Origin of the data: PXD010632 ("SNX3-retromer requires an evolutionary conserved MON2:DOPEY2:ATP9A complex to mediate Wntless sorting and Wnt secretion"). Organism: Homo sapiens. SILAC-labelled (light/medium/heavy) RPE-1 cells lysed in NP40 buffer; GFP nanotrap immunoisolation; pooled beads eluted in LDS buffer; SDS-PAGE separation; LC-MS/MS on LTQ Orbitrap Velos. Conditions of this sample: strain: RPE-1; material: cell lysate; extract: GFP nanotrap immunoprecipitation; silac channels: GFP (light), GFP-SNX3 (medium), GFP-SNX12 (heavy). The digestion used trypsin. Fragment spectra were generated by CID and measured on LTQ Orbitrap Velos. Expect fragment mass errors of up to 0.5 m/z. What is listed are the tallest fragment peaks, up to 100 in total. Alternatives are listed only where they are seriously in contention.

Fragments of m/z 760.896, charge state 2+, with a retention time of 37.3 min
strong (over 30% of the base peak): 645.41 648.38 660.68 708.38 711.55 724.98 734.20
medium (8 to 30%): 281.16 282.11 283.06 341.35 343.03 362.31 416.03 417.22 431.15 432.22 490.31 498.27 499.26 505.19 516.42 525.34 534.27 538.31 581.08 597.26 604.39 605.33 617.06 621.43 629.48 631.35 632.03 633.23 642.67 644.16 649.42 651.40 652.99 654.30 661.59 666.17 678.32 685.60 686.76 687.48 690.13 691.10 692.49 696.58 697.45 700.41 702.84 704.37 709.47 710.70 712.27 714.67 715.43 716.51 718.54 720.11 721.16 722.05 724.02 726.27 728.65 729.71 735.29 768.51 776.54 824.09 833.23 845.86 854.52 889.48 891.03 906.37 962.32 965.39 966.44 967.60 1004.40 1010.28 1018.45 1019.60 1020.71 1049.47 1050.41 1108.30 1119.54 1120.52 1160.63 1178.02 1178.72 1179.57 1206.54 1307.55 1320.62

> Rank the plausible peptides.
VTNSTELQHQLDK(+8)
Match confidence: confident

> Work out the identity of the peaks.
648.38 (y5); 649.42 (y5 13C); 660.68 (y11++); 711.55 (y12++); 776.54 (y6); 889.48 (y7); 1018.45 (y8); 1119.54 (y9); 1206.54 (y10); 1320.62 (y11)